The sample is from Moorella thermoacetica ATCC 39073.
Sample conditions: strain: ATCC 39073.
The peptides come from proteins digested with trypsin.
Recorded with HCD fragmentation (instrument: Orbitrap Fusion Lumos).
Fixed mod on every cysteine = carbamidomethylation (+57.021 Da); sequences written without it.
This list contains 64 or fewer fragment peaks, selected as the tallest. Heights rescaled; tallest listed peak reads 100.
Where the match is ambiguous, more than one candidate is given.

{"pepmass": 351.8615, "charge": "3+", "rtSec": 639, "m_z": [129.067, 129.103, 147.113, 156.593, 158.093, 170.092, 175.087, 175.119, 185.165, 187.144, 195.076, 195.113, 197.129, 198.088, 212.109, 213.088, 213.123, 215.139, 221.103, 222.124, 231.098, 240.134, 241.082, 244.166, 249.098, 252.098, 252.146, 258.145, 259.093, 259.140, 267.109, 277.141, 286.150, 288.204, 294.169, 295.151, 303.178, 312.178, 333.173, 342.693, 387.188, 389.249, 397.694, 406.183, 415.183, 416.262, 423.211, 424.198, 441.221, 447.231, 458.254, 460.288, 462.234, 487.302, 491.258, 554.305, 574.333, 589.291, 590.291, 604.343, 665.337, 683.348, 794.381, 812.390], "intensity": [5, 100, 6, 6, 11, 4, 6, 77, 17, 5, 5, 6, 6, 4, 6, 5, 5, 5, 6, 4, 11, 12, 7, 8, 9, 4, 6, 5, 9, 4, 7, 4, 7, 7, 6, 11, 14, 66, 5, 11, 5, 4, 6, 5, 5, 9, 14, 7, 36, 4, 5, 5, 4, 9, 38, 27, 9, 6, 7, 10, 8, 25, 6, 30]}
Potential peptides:
  LKEEIEHR	99%
Modifications: none
Formula: C45H76N14O15
Precursor mass error: +1.1 ppm
Share of listed intensity explained: 53%
Backbone bonds with an ion: 6 of 7
Observed mass: 1052.563 Da
Fragment assignments: 175.119 = y1, 312.178 = y2, 441.221 = y3, 812.390 = y6, 554.305 = y4, 683.348 = y5, 423.211 = y3-H2O, 240.134 = int(KE-H2O), 295.151 = y2-NH3, 158.093 = y1-NH3, 231.098 = int(EE-CO), 249.098 = int(EH-H2O), 259.093 = int(EE), 665.337 = y5-H2O, 424.198 = y3-NH3, 241.082 = int(EE-H2O), 267.109 = int(EH), 397.694 = y6-H2O++, 294.169 = y2-H2O, 794.381 = y6-H2O, 156.593 = y2++, 212.109 = y3-H2O++, 333.173 = y5-H2O++, 258.145 = int(KE), 387.188 = int(KEE), 462.234 = y7-NH3++